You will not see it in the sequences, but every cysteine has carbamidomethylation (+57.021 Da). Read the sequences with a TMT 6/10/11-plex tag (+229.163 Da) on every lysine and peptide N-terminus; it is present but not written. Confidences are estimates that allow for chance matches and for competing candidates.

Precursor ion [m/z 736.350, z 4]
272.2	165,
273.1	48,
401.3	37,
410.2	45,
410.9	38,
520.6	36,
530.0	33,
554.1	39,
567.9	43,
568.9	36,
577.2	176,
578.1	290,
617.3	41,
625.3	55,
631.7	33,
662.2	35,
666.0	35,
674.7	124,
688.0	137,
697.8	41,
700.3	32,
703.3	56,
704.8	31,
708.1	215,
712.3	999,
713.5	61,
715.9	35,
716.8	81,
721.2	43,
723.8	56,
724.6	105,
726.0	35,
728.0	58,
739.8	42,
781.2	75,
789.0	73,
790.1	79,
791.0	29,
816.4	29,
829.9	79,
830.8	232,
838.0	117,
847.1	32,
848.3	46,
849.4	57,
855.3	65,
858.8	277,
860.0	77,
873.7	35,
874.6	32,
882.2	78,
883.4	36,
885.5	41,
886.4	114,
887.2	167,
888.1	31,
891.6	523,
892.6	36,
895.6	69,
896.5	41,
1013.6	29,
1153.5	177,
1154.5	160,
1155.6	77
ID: KYS[Phospho]NSDNVETIPNSGHMEEPR (80%); else KYSNS[Phospho]DNVETIPNSGHMEEPR (20%)
The doubt is over which residue is modified.
Protein match: Metabotropic glycine receptor (Gpr158, Q8C419); Protein positions: 942-962; Protein's organism: Mus musculus; Precursor neutral mass: 2941.371 Da
Peak annotations (top candidate):
- 272.2: y2
- 401.3: y3
- 410.2: b3-H3PO4²⁺
- 577.2: y10²⁺
- 674.7: b7²⁺ or b8-H3PO4²⁺
- 712.3: parent-H3PO4⁴⁺
- 858.8: b19-H3PO4³⁺
- 886.4: b11-H2O²⁺
- 1153.5: y10
- 1154.5: y10 13C

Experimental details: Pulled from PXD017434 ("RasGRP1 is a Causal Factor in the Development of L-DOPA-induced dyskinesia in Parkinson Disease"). The sample was obtained from Mus musculus. Peptides were generated by digestion with trypsin. Spectra were acquired by CID fragmentation; the instrument was Orbitrap Fusion. Fragments were measured at unit resolution, so match them within 0.5 m/z.